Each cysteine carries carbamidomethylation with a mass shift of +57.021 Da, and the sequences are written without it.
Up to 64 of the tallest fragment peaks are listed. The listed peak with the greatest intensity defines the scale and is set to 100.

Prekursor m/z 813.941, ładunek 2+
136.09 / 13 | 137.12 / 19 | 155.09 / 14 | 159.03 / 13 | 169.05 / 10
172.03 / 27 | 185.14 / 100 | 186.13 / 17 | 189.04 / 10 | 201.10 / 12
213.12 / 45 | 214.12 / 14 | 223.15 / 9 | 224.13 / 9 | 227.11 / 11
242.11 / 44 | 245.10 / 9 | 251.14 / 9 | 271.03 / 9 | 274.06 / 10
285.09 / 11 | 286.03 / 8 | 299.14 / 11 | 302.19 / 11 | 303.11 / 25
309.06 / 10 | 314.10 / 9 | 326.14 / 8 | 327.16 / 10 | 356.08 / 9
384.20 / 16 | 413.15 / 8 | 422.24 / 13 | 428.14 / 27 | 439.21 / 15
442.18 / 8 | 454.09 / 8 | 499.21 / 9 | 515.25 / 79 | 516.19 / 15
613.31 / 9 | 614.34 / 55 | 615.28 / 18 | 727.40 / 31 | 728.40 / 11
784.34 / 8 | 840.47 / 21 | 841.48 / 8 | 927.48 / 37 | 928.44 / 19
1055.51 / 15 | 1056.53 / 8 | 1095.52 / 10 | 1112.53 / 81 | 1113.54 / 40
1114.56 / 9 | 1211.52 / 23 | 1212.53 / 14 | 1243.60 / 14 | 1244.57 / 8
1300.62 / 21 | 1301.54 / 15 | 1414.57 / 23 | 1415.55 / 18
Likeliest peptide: LVNGMGQSLIVSWSK(+8.01)
Probability correct: 99%
Close rivals: none
Explained intensity: 66% | Cleavages seen: 11 of 14 | Protein: Exportin-T (XPOT, O43592) | Precursor neutral mass: 1625.867 Da | Stretches of unproven order: L1-V2, M5-G6, V11-S12
Ion assignments:
y1-H2O 137.12
y1 155.09
immonium W 159.03
a2 185.14
b2 213.12
y2-H2O 224.13
y2 242.11
a3 299.14
b3-H2O 309.06
b3 327.16
b4 384.20
y3 428.14
y4 or b5 515.25
y5 614.34
y5 M+1 615.28
y6 727.40
y6 M+1 728.40
y7 840.47
y7 M+1 841.48
y8 927.48
y8 M+1 928.44
y9 1055.51
y9 M+1 1056.53
b11-NH3 or y10-NH3 1095.52
y10 or b11 1112.53
y11 1243.60
y11 M+1 1244.57
y12 1300.62
y12 M+1 1301.54
y13 1414.57
y13 M+1 1415.55

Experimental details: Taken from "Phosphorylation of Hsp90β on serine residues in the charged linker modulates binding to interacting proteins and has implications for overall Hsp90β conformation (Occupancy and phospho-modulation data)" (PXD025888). The sample was sourced from Homo sapiens. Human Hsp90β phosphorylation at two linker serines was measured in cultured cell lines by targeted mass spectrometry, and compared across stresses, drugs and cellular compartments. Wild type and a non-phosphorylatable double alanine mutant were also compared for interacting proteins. Tandem mass spectra were obtained on Orbitrap Fusion. Fragments were measured at unit resolution, so match them within 0.5 m/z.